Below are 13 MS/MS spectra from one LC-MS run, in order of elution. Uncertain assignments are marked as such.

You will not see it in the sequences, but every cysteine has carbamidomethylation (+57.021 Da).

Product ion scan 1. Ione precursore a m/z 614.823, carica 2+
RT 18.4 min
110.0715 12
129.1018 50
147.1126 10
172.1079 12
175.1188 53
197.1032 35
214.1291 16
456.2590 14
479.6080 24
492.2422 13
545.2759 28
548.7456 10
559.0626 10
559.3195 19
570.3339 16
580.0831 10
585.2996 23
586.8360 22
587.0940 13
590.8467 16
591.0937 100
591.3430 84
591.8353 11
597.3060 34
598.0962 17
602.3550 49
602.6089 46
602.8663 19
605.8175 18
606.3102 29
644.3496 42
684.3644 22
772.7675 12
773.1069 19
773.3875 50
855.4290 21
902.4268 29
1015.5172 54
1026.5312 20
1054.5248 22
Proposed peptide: GRLEEVGNQAR
Confidence: almost certain
Explained intensity: 44%
Peaks accounted for:
175.12,y1
197.10,b2-NH3
214.13,b2
456.26,b4
492.24,b9^2
545.28,y5
585.30,b5
605.82,p-H2O^2
606.31,p-NH3^2
644.35,y6
684.36,b6
773.39,y7
855.43,b8
902.43,y8
1015.52,y9
1026.53,a10
1054.52,b10

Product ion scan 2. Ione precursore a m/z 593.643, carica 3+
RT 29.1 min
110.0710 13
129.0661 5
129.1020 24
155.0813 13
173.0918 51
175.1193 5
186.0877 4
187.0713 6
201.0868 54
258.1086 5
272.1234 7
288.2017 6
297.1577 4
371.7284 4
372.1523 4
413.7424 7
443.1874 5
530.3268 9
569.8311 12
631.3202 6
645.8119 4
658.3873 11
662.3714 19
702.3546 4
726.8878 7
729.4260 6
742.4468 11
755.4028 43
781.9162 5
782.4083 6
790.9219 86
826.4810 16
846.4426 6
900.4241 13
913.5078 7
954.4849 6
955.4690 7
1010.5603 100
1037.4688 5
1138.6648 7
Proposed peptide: RTFPEPGDHPGVLATGK
Confidence: highly likely
Explained intensity: 14%
Peaks accounted for:
110.07,Imm-H
129.10,y1-H2O
371.73,y8^2
631.32,b5
645.81,b12^2
702.35,b13^2
742.45,y8
900.42,b8
1037.47,b9
Probable co-eluting peptide: AEAGEGQKPSPAQLELR, charge 3, m/z 594.31; its peaks: y1 175.12, b2 201.09, b3 272.12, y2 288.20, y4 530.33, y5 658.39, y6 729.43, y7 826.48, y8 913.51, y9 1010.56, y10 1138.66

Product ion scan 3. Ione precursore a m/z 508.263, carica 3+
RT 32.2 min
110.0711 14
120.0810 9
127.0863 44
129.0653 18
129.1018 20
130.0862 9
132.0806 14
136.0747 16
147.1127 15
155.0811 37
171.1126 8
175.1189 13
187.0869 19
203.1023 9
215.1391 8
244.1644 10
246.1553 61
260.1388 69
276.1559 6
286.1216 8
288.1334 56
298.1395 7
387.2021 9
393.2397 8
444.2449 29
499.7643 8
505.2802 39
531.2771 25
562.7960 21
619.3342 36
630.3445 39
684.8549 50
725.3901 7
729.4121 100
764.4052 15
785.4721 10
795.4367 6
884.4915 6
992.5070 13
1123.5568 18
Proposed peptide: GPMLDQRGPPLDAR
Confidence: almost certain
Explained intensity: 35%
Peaks accounted for:
127.09,a2
155.08,b2
175.12,y1
246.16,y2
286.12,b3
505.28,y9^2
562.80,y10^2
619.33,y11^2
684.85,y12^2
725.39,y7
Probable co-eluting peptide: TWVVSPAEK, charge 2, m/z 508.77; its peaks: y1 147.11, y2 276.16, b2 288.13, b3 387.20, y4 444.24, y5 531.28, y6 630.34, y7 729.41

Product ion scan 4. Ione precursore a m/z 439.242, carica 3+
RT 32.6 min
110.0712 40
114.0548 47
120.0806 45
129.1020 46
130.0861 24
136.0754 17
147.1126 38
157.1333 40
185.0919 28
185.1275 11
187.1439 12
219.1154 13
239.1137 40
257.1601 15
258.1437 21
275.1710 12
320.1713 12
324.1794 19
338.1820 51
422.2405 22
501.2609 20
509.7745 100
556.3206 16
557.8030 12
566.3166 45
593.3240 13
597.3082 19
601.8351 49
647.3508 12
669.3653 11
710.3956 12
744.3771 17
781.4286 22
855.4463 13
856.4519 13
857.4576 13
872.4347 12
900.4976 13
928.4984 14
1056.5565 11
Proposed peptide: [+42.0106]-AALTRNPQFQK
Confidence: almost certain
Explained intensity: 64%
Peaks accounted for:
114.05,b1
120.08,Imm-F
129.10,y1-H2O
130.09,y1-NH3
147.11,y1
157.13,internal AL-CO
185.09,b2
185.13,internal AL
257.16,y2-H2O
258.14,y2-NH3
275.17,y2
324.18,y5^2
422.24,y3
501.26,y8-NH3^2
509.77,y8^2
557.80,y9-NH3^2
566.32,y9^2
593.32,y10-NH3^2
601.84,y10^2
647.35,y5
669.37,b6

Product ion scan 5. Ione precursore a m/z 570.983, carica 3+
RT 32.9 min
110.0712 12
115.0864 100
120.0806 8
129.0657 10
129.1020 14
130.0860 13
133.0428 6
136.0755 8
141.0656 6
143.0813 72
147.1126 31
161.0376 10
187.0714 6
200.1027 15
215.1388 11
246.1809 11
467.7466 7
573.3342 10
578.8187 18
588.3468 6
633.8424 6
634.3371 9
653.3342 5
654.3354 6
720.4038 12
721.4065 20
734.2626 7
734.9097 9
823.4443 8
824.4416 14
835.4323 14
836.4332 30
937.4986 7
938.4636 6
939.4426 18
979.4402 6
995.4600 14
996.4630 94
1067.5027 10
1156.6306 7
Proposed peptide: ELALQPKDDIVDRAK
Confidence: highly likely
Explained intensity: 18%
Peaks accounted for:
129.10,y1-H2O
130.09,y1-NH3
147.11,y1
215.14,a2
578.82,y10^2
588.35,y5
633.84,y11-H2O^2
634.34,y11-NH3^2
734.91,y13^2
1156.63,y10

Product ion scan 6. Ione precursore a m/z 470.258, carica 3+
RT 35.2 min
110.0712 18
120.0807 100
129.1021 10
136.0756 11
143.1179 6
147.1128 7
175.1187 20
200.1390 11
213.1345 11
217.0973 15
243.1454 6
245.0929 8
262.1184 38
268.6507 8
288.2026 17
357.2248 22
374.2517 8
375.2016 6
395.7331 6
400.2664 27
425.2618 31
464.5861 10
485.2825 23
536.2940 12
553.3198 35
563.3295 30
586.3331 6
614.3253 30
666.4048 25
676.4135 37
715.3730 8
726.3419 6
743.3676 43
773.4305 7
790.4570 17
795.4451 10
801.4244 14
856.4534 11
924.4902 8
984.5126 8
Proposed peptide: RSIQEELQHLR
Confidence: almost certain
Explained intensity: 51%
Peaks accounted for:
110.07,Imm-H
175.12,y1
213.13,y3^2
243.15,b4^2
268.65,y4-NH3^2
288.20,y2
357.22,b3
425.26,y3
464.59,p-NH3^3
485.28,b4
536.29,y4-NH3
553.32,y4
586.33,a5
614.33,b5
666.40,y5
715.37,a6
726.34,b6-NH3
743.37,b6
795.45,y6
856.45,b7
924.49,y7
984.51,b8

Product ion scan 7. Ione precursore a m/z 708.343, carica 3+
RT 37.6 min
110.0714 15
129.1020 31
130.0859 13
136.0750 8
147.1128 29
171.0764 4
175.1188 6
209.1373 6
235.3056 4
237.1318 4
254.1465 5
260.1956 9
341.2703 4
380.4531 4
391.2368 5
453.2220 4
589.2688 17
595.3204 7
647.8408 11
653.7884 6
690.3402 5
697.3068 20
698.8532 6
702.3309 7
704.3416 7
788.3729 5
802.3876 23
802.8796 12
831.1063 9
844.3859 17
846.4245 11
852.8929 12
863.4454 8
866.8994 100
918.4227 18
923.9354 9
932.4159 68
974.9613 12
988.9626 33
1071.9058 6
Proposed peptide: STAFRGDRGNDESPIEMIK
Confidence: highly likely
Explained intensity: 65%
Peaks accounted for:
129.10,y1-H2O
130.09,y1-NH3
147.11,y1
171.08,b2-H2O
260.20,y2
391.24,y3
589.27,b11^2
653.79,b12^2
697.31,b13^2
702.33,p-H2O^3
802.39,b15^2
866.90,b16^2
923.94,y16-NH3^2
932.42,b17^2
988.96,b18^2

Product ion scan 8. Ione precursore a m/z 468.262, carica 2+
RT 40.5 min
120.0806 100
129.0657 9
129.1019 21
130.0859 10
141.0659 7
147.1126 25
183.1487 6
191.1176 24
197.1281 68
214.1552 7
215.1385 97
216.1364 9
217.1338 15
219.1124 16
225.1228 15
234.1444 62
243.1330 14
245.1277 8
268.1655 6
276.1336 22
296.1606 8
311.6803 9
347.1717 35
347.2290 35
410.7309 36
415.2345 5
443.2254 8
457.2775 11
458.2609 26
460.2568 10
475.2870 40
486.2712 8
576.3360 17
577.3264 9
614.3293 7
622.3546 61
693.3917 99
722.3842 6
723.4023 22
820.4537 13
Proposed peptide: ELAFQISK
Confidence: more likely than not
Could also be: ELAFQLSK - less likely
Leucine and isoleucine cannot be told apart here.
Peaks accounted for for the leading candidate:
120.08,Imm-F
129.10,y1-H2O
130.09,y1-NH3
147.11,y1
191.12,internal AF-CO
215.14,a2
216.14,y2-H2O
219.11,internal AF
225.12,b2-H2O
234.14,y2
243.13,b2
276.13,internal FQ
296.16,b3-H2O
311.68,y5^2
347.17,internal AFQ
347.23,y3
443.23,b4-H2O
457.28,y4-H2O
458.26,y4-NH3
460.26,internal LAFQ
475.29,y4
622.35,y5
693.39,y6

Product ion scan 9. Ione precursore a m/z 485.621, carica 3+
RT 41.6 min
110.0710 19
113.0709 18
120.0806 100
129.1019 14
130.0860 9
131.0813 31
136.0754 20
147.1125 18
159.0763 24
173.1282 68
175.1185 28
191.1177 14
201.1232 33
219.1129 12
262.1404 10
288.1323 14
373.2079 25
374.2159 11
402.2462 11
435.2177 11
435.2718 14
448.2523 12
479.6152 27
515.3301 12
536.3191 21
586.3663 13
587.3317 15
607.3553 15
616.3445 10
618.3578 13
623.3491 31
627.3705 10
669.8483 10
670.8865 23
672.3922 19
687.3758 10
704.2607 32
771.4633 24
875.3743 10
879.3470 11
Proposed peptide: QLLREASAALQVR
Confidence: highly likely
Explained intensity: 17%
Peaks accounted for:
175.12,y1
402.25,y3
479.62,p-H2O^3
515.33,y4
586.37,y5
607.36,y11^2
623.35,b5-NH3

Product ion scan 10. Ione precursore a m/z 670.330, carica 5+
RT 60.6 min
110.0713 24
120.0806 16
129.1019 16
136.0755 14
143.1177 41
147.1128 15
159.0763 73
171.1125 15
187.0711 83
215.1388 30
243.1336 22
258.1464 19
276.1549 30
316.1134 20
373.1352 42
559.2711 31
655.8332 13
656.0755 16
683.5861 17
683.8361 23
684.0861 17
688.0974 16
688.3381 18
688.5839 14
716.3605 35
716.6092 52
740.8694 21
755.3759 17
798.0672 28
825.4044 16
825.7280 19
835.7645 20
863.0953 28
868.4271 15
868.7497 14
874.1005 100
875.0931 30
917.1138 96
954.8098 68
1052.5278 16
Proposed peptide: DAEGILEDLQSYRGAGHEIREAIQHPADEK
Confidence: highly likely
Explained intensity: 67%
Peaks accounted for:
110.07,Imm-H
129.10,y1-H2O
136.08,Imm-Y
143.12,internal GI-CO
147.11,y1
159.08,a2
171.11,internal GI
187.07,b2
215.14,internal LE-CO
243.13,internal LE
258.15,y2-H2O
276.15,y2
316.11,b3
373.14,b4
559.27,y5
755.38,y20^3
798.07,y21^3
835.76,y22^3
874.10,y23^3
917.11,y24^3
954.81,y25^3

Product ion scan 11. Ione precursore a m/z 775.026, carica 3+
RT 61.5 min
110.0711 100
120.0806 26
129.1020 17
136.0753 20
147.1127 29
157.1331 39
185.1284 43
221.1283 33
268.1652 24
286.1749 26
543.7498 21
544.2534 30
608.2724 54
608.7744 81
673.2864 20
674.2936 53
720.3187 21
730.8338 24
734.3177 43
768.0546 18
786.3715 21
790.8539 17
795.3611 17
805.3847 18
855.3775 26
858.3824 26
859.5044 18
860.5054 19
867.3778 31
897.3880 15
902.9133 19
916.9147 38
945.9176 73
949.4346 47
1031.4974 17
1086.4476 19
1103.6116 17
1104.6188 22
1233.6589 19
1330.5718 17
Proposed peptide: LATFPTTENHQDYPFHIEY
Confidence: highly likely
Explained intensity: 33%
Peaks accounted for:
110.07,Imm-H
120.08,Imm-F
136.08,Imm-Y
157.13,a2
185.13,b2
268.17,b3-H2O
286.17,b3
805.38,y6
897.39,y14^2
945.92,y15^2
1330.57,y10-H2O

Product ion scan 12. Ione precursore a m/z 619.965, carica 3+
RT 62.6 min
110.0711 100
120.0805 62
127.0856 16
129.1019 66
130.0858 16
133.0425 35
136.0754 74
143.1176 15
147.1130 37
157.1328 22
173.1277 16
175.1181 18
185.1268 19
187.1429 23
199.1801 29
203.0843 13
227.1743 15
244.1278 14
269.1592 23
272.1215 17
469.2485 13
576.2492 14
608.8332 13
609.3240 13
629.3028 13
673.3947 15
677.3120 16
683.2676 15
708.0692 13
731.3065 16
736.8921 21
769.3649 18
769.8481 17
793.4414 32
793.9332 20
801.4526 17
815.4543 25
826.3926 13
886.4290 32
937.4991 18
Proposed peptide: TACPGPFLQYNFDVTK
Confidence: highly likely
Explained intensity: 38%
Peaks accounted for:
120.08,Imm-F
129.10,y1-H2O
130.09,y1-NH3
133.04,Imm-C(cam)
136.08,Imm-Y
147.11,y1
609.32,y5
629.30,y10-NH3^2
731.31,b7
826.39,b8-H2O
886.43,y7

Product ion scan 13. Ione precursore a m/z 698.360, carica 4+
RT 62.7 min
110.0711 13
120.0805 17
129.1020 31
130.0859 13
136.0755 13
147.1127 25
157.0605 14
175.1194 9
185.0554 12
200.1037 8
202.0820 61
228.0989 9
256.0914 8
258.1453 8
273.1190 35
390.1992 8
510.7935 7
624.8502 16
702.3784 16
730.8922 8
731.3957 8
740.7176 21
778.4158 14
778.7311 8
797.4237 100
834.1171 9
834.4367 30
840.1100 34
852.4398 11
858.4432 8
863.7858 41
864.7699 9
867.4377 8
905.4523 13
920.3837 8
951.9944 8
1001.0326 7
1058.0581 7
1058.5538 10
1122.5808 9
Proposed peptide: SNAQGIDLNRNFPDLDRIVYVNEK
Confidence: highly likely
Explained intensity: 74%
Peaks accounted for:
120.08,Imm-F
129.10,y1-H2O
130.09,y1-NH3
136.08,Imm-Y
147.11,y1
185.06,b2-NH3
200.10,internal AQ
202.08,b2
256.09,b3-NH3
258.15,y2-H2O
273.12,b3
390.20,y3
510.79,y8^2
624.85,y10^2
702.38,y17^3
730.89,y12^2
731.40,y12^2 iso1
740.72,y18^3
778.42,y19^3
797.42,y20^3
840.11,y21^3
852.44,y14-H2O^2
863.79,y22^3

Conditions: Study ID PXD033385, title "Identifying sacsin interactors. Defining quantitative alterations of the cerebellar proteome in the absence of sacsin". Species in the dataset: Homo sapiens and Mus musculus. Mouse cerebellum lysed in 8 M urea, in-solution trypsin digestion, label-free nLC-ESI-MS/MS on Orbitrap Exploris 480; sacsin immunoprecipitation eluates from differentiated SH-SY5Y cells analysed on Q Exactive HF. Experimental condition: strain: C57BL/6; material: cerebellum; genotype: wild type; extract: whole tissue lysate (8 M urea); method: Orbitrap Exploris 480. The peptides result from digestion with trypsin. Note that fragmentation was by HCD.